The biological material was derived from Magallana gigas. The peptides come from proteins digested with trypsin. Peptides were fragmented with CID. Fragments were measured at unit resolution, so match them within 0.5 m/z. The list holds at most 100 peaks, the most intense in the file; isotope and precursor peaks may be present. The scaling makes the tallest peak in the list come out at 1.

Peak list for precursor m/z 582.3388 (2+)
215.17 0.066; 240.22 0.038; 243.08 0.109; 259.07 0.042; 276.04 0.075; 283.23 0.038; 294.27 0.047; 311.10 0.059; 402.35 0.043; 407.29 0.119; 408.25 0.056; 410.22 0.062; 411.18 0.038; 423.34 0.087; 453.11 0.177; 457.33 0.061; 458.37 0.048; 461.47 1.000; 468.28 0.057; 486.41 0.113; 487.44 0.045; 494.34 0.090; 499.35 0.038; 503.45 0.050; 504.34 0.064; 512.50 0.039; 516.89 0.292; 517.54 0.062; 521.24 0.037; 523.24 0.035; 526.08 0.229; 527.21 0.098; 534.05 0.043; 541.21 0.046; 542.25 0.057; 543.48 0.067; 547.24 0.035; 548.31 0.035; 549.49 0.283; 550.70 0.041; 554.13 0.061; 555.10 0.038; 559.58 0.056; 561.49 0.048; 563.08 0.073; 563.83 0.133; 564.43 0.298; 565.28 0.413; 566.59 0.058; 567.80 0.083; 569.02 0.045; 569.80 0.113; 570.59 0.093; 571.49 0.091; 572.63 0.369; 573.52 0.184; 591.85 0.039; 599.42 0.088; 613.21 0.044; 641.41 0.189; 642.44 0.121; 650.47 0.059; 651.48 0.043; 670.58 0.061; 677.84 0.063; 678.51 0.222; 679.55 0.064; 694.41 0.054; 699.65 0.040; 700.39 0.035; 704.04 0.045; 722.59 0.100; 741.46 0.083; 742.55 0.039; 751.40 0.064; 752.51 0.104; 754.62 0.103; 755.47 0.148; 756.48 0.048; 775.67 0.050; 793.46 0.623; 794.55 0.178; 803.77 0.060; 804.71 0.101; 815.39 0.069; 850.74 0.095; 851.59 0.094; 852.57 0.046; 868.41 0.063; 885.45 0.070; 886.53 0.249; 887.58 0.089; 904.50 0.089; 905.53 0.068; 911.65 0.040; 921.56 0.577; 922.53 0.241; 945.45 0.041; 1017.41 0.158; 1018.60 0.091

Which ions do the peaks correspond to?
| m/z | ion |
|---|---|
| 461.47 | y8++ |
| 793.46 | y7 |
| 921.56 | y8 |
| 565.28 | y5 |
| 886.53 | b8-H2O |
| 922.53 | y8 isotope |
| 526.08 | y9++ |
| 678.51 | y6 |
| 794.55 | y7 isotope |
| 1017.41 | b9 |
| 486.41 | b4 |
| 243.08 | b2 |
| 1018.60 | b9 isotope |
| 494.34 | y4 |
| 887.58 | b8-H2O isotope |
| 904.50 | b8 |
| 599.42 | b5 |
| 423.34 | y3 |
| 741.46 | b7 |
| 215.17 | a2 |
| 679.55 | y6 isotope |
| 468.28 | b4-H2O |
| 487.44 | b4 isotope |
| 742.55 | b7 isotope |
| 548.31 | y5-NH3 |

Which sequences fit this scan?
IEKDIAAYIK - confident

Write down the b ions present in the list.
b2, b4, b5, b7, b8 and b9.